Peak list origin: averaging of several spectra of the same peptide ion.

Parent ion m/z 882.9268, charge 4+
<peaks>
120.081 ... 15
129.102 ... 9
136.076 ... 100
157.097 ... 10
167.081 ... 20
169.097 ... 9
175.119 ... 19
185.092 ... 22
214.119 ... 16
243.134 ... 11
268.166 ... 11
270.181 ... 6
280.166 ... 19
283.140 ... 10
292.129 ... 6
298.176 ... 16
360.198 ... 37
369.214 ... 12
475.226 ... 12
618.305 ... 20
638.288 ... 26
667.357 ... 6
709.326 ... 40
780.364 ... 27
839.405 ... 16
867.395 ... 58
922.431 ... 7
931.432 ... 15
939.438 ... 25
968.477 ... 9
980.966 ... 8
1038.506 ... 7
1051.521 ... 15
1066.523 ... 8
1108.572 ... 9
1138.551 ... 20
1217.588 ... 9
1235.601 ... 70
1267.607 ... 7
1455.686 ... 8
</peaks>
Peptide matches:
1. VNSMYQTAQPHVYAVGDVIGYPSLASAAYDQGR 90%
Modifications: none
Formula: C156H234N42O50S
Calculated mass: 3527.6780 Da
Intensity explained: 84%
Species: Escherichia coli
Matched peaks:
<peaks>
120.081 ... 15 "n/a"
129.102 ... 9 "internal-VG-CO"
136.076 ... 100 "imm(Y)"
157.097 ... 10 "internal-VG"
167.081 ... 20 "internal-PS-H2O"
169.097 ... 9 "n/a"
175.119 ... 19 "y1"
185.092 ... 22 "internal-PS"
214.119 ... 16 "b2"
243.134 ... 11 "n/a"
268.166 ... 11 "n/a"
270.181 ... 6 "internal-VIG"
280.166 ... 19 "internal-PSL-H2O"
283.140 ... 10 "b3-H2O"
292.129 ... 6 "internal-YQ"
298.176 ... 16 "internal-PSL"
360.198 ... 37 "y3"
369.214 ... 12 "internal-PSLA"
475.226 ... 12 "y4"
618.305 ... 20 "y12^2"
638.288 ... 26 "y5"
667.357 ... 6 "internal-PHVYAV"
709.326 ... 40 "y6"
780.364 ... 27 "y7"
839.405 ... 16 "n/a"
867.395 ... 58 "y8"
922.431 ... 7 "b17-H2O^2"
931.432 ... 15 "b17^2"
939.438 ... 25 "n/a"
968.477 ... 9 "n/a"
980.966 ... 8 "b18^2"
1038.506 ... 7 "n/a"
1051.521 ... 15 "y10"
1066.523 ... 8 "n/a"
1108.572 ... 9 "n/a"
1138.551 ... 20 "y11"
1217.588 ... 9 "y12-H2O"
1235.601 ... 70 "y12"
1267.607 ... 7 "n/a"
1455.686 ... 8 "y14"
</peaks>

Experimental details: The sample was obtained from Escherichia coli. Precursor fragmentation: HCD.